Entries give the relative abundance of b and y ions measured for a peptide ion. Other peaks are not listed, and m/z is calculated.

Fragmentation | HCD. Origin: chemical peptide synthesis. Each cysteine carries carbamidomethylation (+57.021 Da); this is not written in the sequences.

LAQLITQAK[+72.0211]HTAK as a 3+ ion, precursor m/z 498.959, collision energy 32
147.113 100 y1
185.128 87 b2
218.150 17 y2
313.187 49 b3
319.198 2 y3
426.271 6 b4
456.257 23 y4
478.762 84 y8^2
535.304 35 y9^2
591.846 21 y10^2
639.364 14 b11^2
655.875 21 y11^2
656.373 37 y5
691.394 21 y12^2
727.410 27 y6
855.468 23 y7
956.516 80 y8
1182.684 12 y10

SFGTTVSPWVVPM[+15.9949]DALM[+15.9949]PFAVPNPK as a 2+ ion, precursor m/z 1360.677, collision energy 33
244.166 55 y2
455.261 100 y4
554.330 26 y5
869.488 44 y8

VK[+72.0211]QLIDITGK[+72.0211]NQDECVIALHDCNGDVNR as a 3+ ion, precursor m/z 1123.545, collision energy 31
175.119 22 y1
289.162 6 y2
300.192 100 b2
388.230 38 y3
428.250 98 b3
541.334 80 b4
543.723 1 y9^2
654.419 23 b5
674.322 1 y6
692.325 4 y12^2
769.445 18 b6
882.529 14 b7
943.910 7 y16^2
983.577 4 b8
1007.939 4 y17^2
1040.599 1 b9
1064.960 8 y18^2
1142.099 2 b19^2
1270.559 4 y11
1300.595 10 y22^2
1358.109 28 y23^2
1471.193 2 y25^2
1482.816 2 b12
1642.742 4 y14

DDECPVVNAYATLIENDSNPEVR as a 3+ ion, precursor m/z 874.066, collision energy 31
175.119 39 y1
231.061 4 b2
274.187 19 y2
360.104 73 b3
500.283 67 y4
520.134 45 b4
614.326 18 y5
701.358 51 y6
716.256 14 b6
815.324 29 b7
816.385 12 y7
930.428 87 y8
1000.404 30 b9
1002.505 7 y18^2
1059.470 100 y9
1172.554 36 y10
1386.686 5 y12
1457.723 13 y13

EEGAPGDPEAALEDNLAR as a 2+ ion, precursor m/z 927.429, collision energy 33
175.119 9 y1
246.156 3 y2
259.092 3 b2
316.114 14 b3
359.240 2 y3
387.151 5 b4
473.283 19 y4
484.204 2 b5
541.225 1 b6
588.310 8 y5
599.807 11 y11^2
656.252 1 b7
657.320 1 y12^2
717.353 13 y6
734.357 20 y14^2
769.876 1 y15^2
830.437 17 y7
901.474 24 y8
972.511 26 y9
1101.553 6 y10
1198.606 100 y11
1313.633 9 y12
1370.655 9 y13
1467.707 31 y14
1595.766 1 y16

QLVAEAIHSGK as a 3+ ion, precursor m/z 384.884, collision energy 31
147.113 48 y1
204.134 18 y2
214.616 30 y4^2
242.150 12 b2
291.166 24 y3
306.677 47 y6^2
371.198 31 y7^2
406.717 97 y8^2
412.255 4 b4
428.225 100 y4
456.251 45 y9^2
503.769 10 b10^2
541.309 49 y5
612.335 75 b6
612.346 75 y6
725.419 1 b7
741.389 66 y7
812.426 30 y8

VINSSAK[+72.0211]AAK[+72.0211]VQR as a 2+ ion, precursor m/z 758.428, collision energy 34
175.119 77 y1
213.160 35 b2
303.178 22 y2
327.203 23 b3
402.246 26 y3
414.235 4 b4
472.780 6 y7^2
501.267 4 b5
602.362 33 y4
673.399 61 y5
744.436 100 y6
843.457 4 b8
944.552 80 y7
1015.589 88 y8
1102.621 65 y9
1189.654 65 y10
1303.696 84 y11

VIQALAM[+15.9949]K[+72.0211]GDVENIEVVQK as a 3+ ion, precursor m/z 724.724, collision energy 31
147.113 14 y1
213.160 20 b2
275.171 17 y2
341.218 12 b3
358.221 8 y6^2
374.240 12 y3
412.255 12 b4
415.243 1 y7^2
473.308 13 y4
525.340 2 b5
596.377 2 b6
602.351 19 y5
615.322 1 y11^2
672.347 10 b12^2
715.435 100 y6
729.369 1 b13^2
785.911 3 b14^2
829.478 13 y7
850.432 3 b15^2
899.966 2 b16^2
943.528 2 b8
958.520 4 y8
980.506 1 y17^2
1000.550 2 b9
1013.530 11 b18^2
1057.589 4 y9
1172.616 5 y10
1229.637 10 y11
1429.753 3 y12
1457.730 3 b13
1570.815 1 b14

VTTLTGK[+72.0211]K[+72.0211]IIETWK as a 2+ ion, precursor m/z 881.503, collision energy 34
147.113 69 y1
201.123 4 b2
302.171 28 b3
415.255 11 b4
495.287 4 y7^2
516.303 14 b5
573.324 4 b6
773.440 17 b7
789.451 92 y6
973.556 11 b8
989.567 100 y7
1561.884 19 y12